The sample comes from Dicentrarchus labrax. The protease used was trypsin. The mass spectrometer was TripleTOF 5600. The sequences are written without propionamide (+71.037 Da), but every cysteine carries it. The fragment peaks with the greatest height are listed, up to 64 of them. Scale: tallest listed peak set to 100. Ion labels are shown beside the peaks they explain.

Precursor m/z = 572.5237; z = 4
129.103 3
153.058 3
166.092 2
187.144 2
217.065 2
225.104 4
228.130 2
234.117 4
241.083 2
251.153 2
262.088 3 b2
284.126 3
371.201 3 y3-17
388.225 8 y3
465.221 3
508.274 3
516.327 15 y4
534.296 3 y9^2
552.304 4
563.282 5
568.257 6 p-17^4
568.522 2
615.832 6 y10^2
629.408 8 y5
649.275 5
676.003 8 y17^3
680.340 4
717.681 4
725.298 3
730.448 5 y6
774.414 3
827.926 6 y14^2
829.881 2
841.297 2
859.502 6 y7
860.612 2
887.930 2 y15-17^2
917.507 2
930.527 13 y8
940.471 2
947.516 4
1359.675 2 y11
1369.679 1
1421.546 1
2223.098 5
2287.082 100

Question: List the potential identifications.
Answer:
#1 M[+15.9949]NFSHGTHEYHAETIKNVR, probability 0.99

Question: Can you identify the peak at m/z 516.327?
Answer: mz=516.327; ion=y4; description=the last 4 residues (KNVR), charge 1+